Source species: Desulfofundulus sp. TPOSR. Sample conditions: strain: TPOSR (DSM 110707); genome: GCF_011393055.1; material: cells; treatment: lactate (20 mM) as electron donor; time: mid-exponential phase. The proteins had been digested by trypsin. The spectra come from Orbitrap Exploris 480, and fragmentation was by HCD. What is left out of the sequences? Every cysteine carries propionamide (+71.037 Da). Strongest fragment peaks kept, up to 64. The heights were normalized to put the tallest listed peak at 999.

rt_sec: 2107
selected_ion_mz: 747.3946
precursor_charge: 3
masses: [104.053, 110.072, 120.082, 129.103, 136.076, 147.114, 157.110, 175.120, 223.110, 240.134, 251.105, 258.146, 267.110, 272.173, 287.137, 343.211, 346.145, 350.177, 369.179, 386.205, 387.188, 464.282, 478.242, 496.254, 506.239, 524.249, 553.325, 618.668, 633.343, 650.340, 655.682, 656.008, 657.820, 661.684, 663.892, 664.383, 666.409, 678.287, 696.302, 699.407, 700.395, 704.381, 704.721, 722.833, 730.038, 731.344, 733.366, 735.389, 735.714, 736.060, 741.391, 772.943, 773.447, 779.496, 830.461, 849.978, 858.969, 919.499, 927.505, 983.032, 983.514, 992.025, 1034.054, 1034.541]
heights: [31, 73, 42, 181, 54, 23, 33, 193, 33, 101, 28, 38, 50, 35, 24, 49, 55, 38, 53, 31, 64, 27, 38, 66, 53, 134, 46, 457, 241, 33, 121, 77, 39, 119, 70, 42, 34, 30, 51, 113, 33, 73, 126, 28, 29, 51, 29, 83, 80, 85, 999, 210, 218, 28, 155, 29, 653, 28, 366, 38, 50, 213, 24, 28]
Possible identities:
* EKEHGDFATNLAMLLARPAR (secure)
Formula: C97H158N30O29S
Matched intensity: 76%
Bonds covered: 12 of 19
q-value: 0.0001
Peak labels:
p-H2O^3 741.391
y16^2 858.969
y17^3 618.668
y17^2 927.505
y14^2 iso1 773.447
y18^2 992.025
y14^2 772.943
y1 175.120
y15^2 830.461
b4 524.249
y19^3 iso1 704.721
y18^3 661.684
y13^2 699.407
b2-H2O 240.134
imm. H 110.072
y19^3 704.381
y12^2 663.892
a4 496.254
b3 387.188
b3-H2O 369.179
b4-H2O 506.239
b6 696.302
y18-NH3^2 983.514
EH internal 267.110
y3 343.211
y5-NH3 553.325
imm. F 120.082
b2 258.146
y6-NH3 666.409
y1-H2O 157.110
imm. M 104.053
b6-H2O 678.287
b13^2 722.833
y7-NH3 779.496
y8^2 464.282
ATN internal 287.137